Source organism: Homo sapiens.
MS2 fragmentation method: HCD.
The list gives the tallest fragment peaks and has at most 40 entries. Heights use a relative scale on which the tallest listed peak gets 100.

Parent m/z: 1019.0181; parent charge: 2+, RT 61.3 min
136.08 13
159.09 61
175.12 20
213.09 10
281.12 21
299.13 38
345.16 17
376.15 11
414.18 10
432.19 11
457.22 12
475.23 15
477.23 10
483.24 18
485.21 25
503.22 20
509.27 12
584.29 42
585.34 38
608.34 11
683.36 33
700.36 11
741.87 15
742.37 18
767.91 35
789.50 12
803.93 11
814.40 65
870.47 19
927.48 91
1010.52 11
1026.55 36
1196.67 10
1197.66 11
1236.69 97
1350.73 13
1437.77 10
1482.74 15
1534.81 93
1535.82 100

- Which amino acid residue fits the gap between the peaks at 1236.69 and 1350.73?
  The residue mass of asparagine (N) is 114.04, which matches the gap of 114.04.

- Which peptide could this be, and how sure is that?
  TGWSAPSNPLVIMVTGNHR, probability 99%

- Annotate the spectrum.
  175.12  y1
483.24  y4
584.29  y5
683.36  y6
814.40  y7
927.48  y8
1026.55  y9
1236.69  y11
1350.73  y12
1437.77  y13
1534.81  y14
767.91  y14 2+
345.16  b3
432.19  b4
503.22  b5
414.18  b4-H2O
485.21  b5-H2O
475.23  a5
1010.52  prec-NH3 2+
281.12  int(PSN-H2O)
299.13  int(PSN)
509.27  int(PSNPL)
608.34  int(PSNPLV)
159.09  immonium W
1535.82  y14 M+1

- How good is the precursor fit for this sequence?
  The computed m/z is 1019.0204; the error is therefore -2.2 ppm.

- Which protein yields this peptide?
  Killer cell immunoglobulin-like receptor 3DL2 (KIR3DL2, P43630), residues 104 to 122.